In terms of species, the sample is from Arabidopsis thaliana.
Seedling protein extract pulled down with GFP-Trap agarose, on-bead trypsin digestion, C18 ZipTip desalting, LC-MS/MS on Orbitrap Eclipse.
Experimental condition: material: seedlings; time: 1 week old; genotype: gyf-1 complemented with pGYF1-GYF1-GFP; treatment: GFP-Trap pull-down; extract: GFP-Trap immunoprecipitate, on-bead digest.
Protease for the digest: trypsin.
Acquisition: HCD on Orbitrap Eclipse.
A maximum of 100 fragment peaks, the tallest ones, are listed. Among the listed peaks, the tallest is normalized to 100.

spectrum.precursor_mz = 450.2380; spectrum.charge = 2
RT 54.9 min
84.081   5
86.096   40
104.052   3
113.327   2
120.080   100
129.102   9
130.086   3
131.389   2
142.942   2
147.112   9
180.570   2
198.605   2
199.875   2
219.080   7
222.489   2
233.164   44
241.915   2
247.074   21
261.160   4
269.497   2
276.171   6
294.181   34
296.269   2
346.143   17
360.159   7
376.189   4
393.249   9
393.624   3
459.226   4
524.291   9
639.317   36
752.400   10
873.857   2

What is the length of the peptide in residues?
It contains 7 residues.

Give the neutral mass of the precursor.
898.461 Da. Working: subtract the proton mass 1.00728 from the m/z, then multiply by 2.

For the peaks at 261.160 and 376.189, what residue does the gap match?
That is a gap of 115.029, so it matches aspartate (D) (residue mass 115.027).

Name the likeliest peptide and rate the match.
FIDMVFK (99%)

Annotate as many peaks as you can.
84.081 -> imm. K-NH3, 86.096 -> imm. L/I, 104.052 -> imm. M, 120.080 -> imm. F, 129.102 -> y(1)-H2O, 130.086 -> y(1)-NH3, 147.112 -> y(1), 219.080 -> internal-DM-CO, 233.164 -> a(2), 247.074 -> internal-DM, 261.160 -> b(2), 276.171 -> y(2)-H2O, 294.181 -> y(2), 346.143 -> internal-DMV, 360.159 -> internal-IDM, 376.189 -> b(3), 393.249 -> y(3), 459.226 -> internal-IDMV, 524.291 -> y(4), 639.317 -> y(5), 752.400 -> y(6)

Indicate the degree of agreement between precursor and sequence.
Referenced to the computed m/z of 450.2384, the error is -0.9 ppm.

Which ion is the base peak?
At m/z 120.080: imm. F, corresponding to the immonium ion of phenylalanine.

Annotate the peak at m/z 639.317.
It is y(5) at m/z 639.317: the last 5 residues (DMVFK), charge 1+.

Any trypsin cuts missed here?
The peptide contains none.